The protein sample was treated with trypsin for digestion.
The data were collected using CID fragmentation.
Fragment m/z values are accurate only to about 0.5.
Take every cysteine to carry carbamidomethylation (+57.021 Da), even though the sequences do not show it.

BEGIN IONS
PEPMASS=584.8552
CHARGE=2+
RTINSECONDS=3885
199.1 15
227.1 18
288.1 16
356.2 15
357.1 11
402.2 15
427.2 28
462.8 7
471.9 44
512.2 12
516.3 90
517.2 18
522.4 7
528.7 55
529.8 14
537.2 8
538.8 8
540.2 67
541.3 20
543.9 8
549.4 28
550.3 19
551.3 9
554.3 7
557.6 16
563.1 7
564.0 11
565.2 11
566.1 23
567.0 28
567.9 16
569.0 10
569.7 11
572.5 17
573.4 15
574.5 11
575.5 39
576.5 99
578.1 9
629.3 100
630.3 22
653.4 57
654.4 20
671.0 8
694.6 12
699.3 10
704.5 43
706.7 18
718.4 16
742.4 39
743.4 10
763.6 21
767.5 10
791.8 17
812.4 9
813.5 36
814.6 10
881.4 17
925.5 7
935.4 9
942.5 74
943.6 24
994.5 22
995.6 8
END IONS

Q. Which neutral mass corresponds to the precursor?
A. 1167.696 Da, where the mass equals 2 times (m/z − 1.00728).

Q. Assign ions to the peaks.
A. 288.1 = y2, 402.2 = y3, 516.3 = y4, 629.3 = y5, 742.4 = y6, 813.5 = y7, 942.5 = y8, 471.9 = y8^2+, 528.7 = y9^2+, 227.1 = b2, 356.2 = b3, 427.2 = b4, 540.2 = b5, 653.4 = b6, 767.5 = b7, 881.4 = b8, 994.5 = b9, 925.5 = y8-NH3, 462.8 = y8-H2O^2+, 522.4 = b5-H2O, 199.1 = a2, 575.5 = p-H2O^2+, 517.2 = y4 isotope, 541.3 = b5 isotope, 630.3 = y5 isotope, 654.4 = b6 isotope, 743.4 = y6 isotope, 814.6 = y7 isotope, 943.6 = y8 isotope, 995.6 = b9 isotope

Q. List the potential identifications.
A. LIEALLNNIR, probability 99%

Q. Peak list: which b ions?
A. b2, b3, b4, b5, b6, b7, b8 and b9.

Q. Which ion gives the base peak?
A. m/z 629.3 is assigned as y5, that is, the last 5 residues (LNNIR), charge 1+.

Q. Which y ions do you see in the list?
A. y2, y3, y4, y5, y6, y7, y8 and y9.

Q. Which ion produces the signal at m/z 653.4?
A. That's b6 at m/z 653.4, in other words the first 6 residues (LIEALL), charge 1+.